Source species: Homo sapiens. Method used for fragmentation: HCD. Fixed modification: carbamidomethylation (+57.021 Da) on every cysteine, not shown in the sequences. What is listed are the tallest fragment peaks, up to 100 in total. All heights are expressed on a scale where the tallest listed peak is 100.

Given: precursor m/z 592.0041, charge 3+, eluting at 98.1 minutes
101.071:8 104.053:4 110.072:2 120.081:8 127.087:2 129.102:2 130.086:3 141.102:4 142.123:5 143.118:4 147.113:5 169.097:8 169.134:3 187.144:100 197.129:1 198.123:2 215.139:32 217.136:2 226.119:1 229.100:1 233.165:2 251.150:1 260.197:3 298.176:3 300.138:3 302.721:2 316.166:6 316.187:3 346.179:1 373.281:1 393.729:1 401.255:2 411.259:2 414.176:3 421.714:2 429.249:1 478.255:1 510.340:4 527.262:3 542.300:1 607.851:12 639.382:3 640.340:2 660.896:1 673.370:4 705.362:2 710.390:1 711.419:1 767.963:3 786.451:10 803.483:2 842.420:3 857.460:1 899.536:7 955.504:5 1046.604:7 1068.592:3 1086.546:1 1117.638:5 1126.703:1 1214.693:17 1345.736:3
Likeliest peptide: TITIMPAFIFEHIIK
Certainty: high
Mods: none | Formula: C86H136N18O20S | Theoretical neutral mass: 1772.9899 Da | Precursor mass error: +0.3 ppm | Matched intensity: 83% | Cleavages seen: 13 of 14 | Neutral mass: 1772.990 Da | Stretches of unproven order: T1-I2
What each peak is:
m/z 104.053: imm(M)
m/z 110.072: imm(H)
m/z 120.081: imm(F)
m/z 129.102: y1-H2O
m/z 130.086: y1-NH3
m/z 141.102: int PA-CO
m/z 147.113: y1
m/z 169.097: int PA
m/z 187.144: y3^2+
m/z 197.129: b2-H2O
m/z 215.139: b2
m/z 229.100: int MP
m/z 251.150: int HI
m/z 260.197: y2
m/z 298.176: b3-H2O
m/z 300.138: int MPA
m/z 316.166: int PAF
m/z 316.187: b3
m/z 346.179: int TIM
m/z 373.281: y3
m/z 393.729: y6^2+
m/z 411.259: b4-H2O
m/z 414.176: int FEH
m/z 429.249: int PAFI
m/z 510.340: y4
m/z 527.262: int IFEH
m/z 542.300: b5-H2O
m/z 607.851: y10^2+
m/z 639.382: y5
m/z 673.370: y11^2+
m/z 705.362: int PAFIFE
m/z 710.390: b7-H2O
m/z 786.451: y6
m/z 857.460: b8-H2O
m/z 899.536: y7
m/z 1046.604: y8
m/z 1117.638: y9
m/z 1214.693: y10
m/z 1345.736: y11